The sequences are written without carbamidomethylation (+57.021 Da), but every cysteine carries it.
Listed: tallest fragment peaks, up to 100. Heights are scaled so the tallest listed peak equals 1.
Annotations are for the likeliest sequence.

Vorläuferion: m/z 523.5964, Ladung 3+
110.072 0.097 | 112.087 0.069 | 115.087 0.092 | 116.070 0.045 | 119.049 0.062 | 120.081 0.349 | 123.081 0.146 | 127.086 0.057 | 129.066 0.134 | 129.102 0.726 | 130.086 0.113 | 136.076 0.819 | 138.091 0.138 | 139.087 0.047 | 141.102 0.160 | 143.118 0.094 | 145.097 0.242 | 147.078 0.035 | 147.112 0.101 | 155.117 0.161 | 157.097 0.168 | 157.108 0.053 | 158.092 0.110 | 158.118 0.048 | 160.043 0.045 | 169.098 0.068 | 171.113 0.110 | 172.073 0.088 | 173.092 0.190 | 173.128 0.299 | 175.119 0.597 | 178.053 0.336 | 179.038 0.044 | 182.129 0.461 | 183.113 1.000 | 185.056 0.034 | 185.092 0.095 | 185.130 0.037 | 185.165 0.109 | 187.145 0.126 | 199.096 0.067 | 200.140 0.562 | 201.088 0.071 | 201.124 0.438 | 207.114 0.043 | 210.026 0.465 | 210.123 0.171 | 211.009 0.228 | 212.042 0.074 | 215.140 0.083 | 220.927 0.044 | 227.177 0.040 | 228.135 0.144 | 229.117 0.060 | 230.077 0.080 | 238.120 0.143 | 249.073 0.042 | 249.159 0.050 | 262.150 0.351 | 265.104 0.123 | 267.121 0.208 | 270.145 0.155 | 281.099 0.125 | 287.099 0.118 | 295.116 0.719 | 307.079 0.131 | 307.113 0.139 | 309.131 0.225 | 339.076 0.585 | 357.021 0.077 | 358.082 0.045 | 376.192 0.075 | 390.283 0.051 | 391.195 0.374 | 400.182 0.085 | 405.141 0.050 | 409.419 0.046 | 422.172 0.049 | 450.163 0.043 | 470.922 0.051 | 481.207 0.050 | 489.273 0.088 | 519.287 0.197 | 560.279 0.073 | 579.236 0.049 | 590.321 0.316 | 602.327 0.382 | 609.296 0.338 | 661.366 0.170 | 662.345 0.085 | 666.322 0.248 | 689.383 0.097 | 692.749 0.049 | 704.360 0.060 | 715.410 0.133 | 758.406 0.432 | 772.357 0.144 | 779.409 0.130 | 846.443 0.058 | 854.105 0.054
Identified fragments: y1 +R = 175.12, y3 +SE = 391.20, y4 +K = 519.29, y5 +M[+15.9949] = 666.32, y6 +I = 779.41, b2 +QV = 228.14, y1-18 = 157.11, y1-17 = 158.09, y5-64 = 602.33, y6-64 = 715.41, b2-18 = 210.12, b6-18 = 609.30, b7-18 = 772.36, a2 = 200.14, int GND = 287.10, int LGND = 400.18, int GNDY = 450.16, imm(R-17) = 112.09, imm(Y) = 136.08
ID: QVLGNDYIM[+15.9949]KSER
Confidence: 99%
Lower-ranked matches: -
Calculated monoisotopic mass: 1567.7664 Da
Precursor mass error: +0.6 ppm
Intensity explained: 27%
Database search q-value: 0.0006
Residues whose order the peaks leave open: Q1-V2, L3-Y7, S11-E12

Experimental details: The sample comes from Synechococcus elongatus PCC 7942 = FACHB-805. Proteins were cut into peptides with trypsin. Spectra were acquired on Q Exactive. Fragment m/z values are singly charged equivalents where a charge could be assigned, and as recorded otherwise.